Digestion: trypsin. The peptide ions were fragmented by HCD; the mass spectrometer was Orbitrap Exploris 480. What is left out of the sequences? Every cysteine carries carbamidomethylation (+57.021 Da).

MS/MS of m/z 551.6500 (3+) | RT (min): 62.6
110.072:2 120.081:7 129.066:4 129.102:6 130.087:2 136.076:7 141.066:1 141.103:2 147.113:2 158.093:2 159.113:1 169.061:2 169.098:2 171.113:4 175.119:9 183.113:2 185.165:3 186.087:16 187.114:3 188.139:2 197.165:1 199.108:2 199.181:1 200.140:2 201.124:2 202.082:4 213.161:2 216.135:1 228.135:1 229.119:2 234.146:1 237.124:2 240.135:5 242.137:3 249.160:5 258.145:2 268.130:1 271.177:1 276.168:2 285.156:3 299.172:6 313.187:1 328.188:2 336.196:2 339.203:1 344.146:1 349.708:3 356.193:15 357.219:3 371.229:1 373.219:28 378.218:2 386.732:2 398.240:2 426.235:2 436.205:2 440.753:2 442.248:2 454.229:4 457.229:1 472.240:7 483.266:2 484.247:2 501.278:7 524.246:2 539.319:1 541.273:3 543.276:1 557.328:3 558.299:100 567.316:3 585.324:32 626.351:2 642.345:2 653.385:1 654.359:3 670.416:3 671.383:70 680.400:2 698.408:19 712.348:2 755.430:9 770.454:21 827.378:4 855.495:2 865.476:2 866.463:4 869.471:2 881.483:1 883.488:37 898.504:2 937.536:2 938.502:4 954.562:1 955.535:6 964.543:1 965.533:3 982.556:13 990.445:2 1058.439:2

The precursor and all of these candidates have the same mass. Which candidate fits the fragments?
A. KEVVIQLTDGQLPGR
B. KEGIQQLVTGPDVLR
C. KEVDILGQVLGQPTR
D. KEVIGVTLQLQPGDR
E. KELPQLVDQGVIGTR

C, sequence KEVDILGQVLGQPTR.

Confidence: 0.99
Interpreted peaks:
158.093 y1-NH3
171.113 internal LG
175.119 y1
185.165 internal VL-CO
186.087 internal GQ
187.114 y3++
199.108 internal PT
200.140 internal QV-CO
201.124 internal EV-CO
213.161 internal VL
228.135 internal QV
229.119 internal EV
240.135 b2-H2O
242.137 y4-H2O++
258.145 b2
276.168 y2
285.156 internal GQV
299.172 internal LGQ
328.188 internal VDI
336.196 y6++
339.203 b3-H2O
344.146 internal EVD
349.708 b6++
356.193 y3-NH3
373.219 y3
378.218 b7++
398.240 internal LGQV
440.753 y8-H2O++
442.248 b8++
454.229 b4-H2O
457.229 internal EVDI
472.240 b4
483.266 y4-H2O
484.247 y4-NH3
501.278 y4
539.319 b10-H2O++
541.273 y5-NH3
557.328 a5
558.299 y5
567.316 b5-H2O
585.324 b5
654.359 y6-NH3
670.416 a6
671.383 y6
680.400 b6-H2O
698.408 b6
755.430 b7
770.454 y7
855.495 a8
865.476 b8-H2O
866.463 b8-NH3
881.483 y8-NH3
883.488 b8
898.504 y8
938.502 y9-NH3
954.562 a9
955.535 y9
964.543 b9-H2O
965.533 b9-NH3
982.556 b9